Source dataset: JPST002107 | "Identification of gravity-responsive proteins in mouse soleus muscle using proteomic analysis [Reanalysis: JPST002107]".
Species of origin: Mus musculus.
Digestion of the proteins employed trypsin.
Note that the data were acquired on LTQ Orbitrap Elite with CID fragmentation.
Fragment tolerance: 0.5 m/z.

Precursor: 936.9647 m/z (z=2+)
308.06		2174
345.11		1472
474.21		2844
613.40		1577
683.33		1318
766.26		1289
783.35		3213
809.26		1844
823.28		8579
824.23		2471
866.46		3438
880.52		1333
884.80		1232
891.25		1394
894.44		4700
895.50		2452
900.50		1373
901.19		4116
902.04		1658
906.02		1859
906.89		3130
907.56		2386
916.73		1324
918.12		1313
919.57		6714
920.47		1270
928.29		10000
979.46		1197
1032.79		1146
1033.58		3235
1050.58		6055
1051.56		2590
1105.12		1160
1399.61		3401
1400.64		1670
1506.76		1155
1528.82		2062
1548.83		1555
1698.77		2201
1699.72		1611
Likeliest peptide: H[+57.0215]IAEEADRKYEEVAR, 40%; or [+57.0215]-HIAEEADRKYEEVAR, 30%
The peaks do not settle the modification site.
Neutral mass: 1871.915 Da
Peak annotations, taking the likeliest candidate:
345.11	y3
474.21	y4
766.26	y6
894.44	y7
1050.58	y8
683.33	y11++
783.35	y13++
308.06	b2
823.28	b7
979.46	b8
1399.61	b11
1698.77	b14
928.29	precursor-H2O++
824.23	b7 M+1
895.50	y7 M+1
1051.56	y8 M+1
1400.64	b11 M+1
1699.72	b14 M+1